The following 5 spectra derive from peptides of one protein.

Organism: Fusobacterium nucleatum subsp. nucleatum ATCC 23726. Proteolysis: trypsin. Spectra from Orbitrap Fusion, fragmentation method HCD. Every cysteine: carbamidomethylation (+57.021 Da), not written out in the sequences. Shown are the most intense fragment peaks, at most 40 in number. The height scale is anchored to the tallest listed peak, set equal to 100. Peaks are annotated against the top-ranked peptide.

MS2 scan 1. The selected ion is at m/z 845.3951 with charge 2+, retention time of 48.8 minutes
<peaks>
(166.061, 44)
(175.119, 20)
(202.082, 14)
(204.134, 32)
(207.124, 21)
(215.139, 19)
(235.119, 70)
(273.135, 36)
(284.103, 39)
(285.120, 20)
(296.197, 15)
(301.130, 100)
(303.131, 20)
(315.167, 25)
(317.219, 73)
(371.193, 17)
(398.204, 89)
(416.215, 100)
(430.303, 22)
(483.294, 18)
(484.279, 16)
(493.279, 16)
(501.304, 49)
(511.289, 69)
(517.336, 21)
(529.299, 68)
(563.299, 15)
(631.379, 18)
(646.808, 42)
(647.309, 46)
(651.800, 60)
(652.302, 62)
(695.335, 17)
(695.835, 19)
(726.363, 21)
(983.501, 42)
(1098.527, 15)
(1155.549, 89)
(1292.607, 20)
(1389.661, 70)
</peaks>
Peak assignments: 175.119: y(1) +R, 563.299: y(5), 726.363: y(6) +Y, 983.501: y(9) +SAV, 1098.527: y(10) +D, 1155.549: y(11) +G, 1292.607: y(12) +H, 646.808: y(12) 2+, 1389.661: y(13) +P, 695.335: y(13) 2+, 301.130: b(2) +YH, 273.135: a(2), 647.309: y(12) 2+ isotope, 695.835: y(13) 2+ isotope
Proposed sequence: YHPHGDSAVYGTMVR (99%)

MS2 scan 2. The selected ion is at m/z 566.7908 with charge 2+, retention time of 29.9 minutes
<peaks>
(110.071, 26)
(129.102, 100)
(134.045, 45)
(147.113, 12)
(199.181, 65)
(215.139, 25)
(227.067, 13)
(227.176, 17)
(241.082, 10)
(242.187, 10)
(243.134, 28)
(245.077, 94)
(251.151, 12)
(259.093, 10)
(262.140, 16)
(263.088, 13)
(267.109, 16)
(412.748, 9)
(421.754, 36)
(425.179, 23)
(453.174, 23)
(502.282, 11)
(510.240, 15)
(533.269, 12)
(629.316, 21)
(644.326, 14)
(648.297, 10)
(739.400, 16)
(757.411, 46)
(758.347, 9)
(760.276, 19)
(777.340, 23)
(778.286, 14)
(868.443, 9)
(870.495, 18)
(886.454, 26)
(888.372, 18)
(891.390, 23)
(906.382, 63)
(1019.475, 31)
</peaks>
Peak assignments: 134.045: y(1) +D, 263.088: y(2) +E, 891.390: y(7), 242.187: b(2) +IK, 757.411: b(6), 870.495: b(7) +L, 245.077: y(2)-H2O, 739.400: b(6)-H2O
Proposed sequence: IKKEEELED (99%)

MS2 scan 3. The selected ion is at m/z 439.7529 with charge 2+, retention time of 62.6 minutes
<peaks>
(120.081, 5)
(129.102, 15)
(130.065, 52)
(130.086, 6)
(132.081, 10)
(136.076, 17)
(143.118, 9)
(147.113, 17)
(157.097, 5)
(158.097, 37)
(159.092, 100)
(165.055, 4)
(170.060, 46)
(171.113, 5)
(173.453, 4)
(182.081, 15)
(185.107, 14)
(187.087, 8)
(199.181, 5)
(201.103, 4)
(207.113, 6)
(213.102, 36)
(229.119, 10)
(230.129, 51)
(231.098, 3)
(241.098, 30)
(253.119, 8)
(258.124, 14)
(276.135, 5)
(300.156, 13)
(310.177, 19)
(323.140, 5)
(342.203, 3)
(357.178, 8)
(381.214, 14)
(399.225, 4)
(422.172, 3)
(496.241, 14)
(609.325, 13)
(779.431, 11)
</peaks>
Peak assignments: 147.113: y(1) +K, 310.177: y(2) +Y, 381.214: y(3) +A, 496.241: y(4) +D, 609.325: y(5) +I, 779.431: y(7) +GI, 157.097: b(2) +VG, 130.086: y(1)-NH3, 129.102: a(2), 300.156: int IDA, 342.203: int IID, 399.225: int GIID, 136.076: immonium Y
Proposed sequence: VGIIDAYK (99%)

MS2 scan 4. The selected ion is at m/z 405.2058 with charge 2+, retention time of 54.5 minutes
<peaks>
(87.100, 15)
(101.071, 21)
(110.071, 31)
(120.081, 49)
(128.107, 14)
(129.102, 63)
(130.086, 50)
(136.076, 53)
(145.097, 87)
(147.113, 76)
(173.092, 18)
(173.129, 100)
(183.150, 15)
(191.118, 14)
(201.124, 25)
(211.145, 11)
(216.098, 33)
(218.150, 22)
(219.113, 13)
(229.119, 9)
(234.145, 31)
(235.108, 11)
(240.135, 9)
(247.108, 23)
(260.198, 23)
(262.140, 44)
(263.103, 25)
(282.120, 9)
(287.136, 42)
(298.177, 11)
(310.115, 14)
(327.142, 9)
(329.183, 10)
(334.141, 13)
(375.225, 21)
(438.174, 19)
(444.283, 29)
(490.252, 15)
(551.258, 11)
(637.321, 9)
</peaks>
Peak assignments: 147.113: y(1) +K, 262.140: y(2) +D, 375.225: y(3) +L, 490.252: y(4) +D, 637.321: y(5) +F, 173.092: b(2) +TA, 129.102: y(1)-H2O, 130.086: y(1)-NH3, 145.097: a(2), 334.141: int AFD, 120.081: immonium F
Proposed sequence: TAFDLDK (99%)

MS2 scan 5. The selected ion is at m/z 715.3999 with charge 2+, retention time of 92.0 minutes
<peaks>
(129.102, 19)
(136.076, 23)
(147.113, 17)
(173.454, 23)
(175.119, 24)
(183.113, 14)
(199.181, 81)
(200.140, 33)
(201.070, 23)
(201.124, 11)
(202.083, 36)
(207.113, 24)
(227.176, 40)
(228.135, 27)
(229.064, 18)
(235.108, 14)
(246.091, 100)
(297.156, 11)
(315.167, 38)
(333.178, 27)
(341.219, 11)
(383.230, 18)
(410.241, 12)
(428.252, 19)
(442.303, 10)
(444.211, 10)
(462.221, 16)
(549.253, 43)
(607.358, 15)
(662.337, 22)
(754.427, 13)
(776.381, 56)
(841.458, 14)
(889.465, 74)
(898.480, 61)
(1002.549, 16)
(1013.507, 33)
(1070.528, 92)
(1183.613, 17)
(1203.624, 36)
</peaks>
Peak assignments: 147.113: y(1) +K, 333.178: y(3) +GE, 462.221: y(4) +E, 549.253: y(5) +S, 662.337: y(6) +L, 776.381: y(7) +N, 889.465: y(8) +I, 1002.549: y(9) +I, 1203.624: y(11) +SN, 227.176: b(2) +LL, 428.252: b(4) +SN, 129.102: y(1)-H2O, 315.167: y(3)-H2O, 444.211: y(4)-H2O, 410.241: b(4)-H2O, 199.181: a(2), 183.113: int LS-H2O, 200.140: int NI-CO, 201.124: int LS, 202.083: int SN, 228.135: int NI, 341.219: int NII
Proposed sequence: LLSNIINLSEGEK (99%)

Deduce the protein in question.
DNA gyrase subunit A (gyrA, D5RE79).

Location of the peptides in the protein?
YHPHGDSAVYGTMVR (73-87), VGIIDAYK (223-230), TAFDLDK (361-367), LLSNIINLSEGEK (579-591), IKKEEELED (803-811).

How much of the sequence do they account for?
A total of 52 of 811 residues (6%).